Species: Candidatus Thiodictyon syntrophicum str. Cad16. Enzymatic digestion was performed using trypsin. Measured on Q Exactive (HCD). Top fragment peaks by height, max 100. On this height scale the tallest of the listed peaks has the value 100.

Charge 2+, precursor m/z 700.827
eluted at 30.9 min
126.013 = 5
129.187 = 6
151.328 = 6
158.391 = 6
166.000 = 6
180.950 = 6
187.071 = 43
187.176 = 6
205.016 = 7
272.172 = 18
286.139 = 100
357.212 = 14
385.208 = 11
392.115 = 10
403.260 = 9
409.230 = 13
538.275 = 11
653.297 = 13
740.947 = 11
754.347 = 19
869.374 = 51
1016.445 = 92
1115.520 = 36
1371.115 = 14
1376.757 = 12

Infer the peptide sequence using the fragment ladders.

The precursor appears at m/z 700.827 with charge 2+; its neutral mass is 1399.639 Da.

y series (read from the C-terminus; start 19.018, water plus a proton):
y2 272.172: +253.154 = perhaps P + R (order unknown)
y3 409.230: +137.058 = H
y4 538.275: +129.045 = E
y5 653.297: +115.022 = D
y6 754.347: +101.050 = T
y7 869.374: +115.027 = D
y8 1016.445: +147.071 = F
y9 1115.520: +99.075 = V
From: last y ion; to: whole peptide (MH+); difference: 285.13 = perhaps E + R (order unknown)

We read the b series from the N-terminus, starting from a proton (1.007):
b 187.071: +186.064 = perhaps W, or A + D, or E + G (order unknown)
b 286.139: +99.068 = V
b 385.208: +99.069 = V

These singly charged ions give only part of the sequence: [gap 186.064]VVFDTDEH[gap 253.154].

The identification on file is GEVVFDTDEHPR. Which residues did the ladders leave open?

186.064 = GE (calculated 186.064)
253.154 = PR (calculated 253.154)
Its calculated mass is 1399.637 Da, and the precursor gives 1399.639.

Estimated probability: 99%
Matched peaks: {"b2": 187.071, "y2": 272.172, "b3": 286.139, "a4": 357.212, "b4": 385.208, "y3": 409.230, "y4": 538.275, "y5": 653.297, "y6": 754.347, "y7": 869.374, "y8": 1016.445, "y9": 1115.520}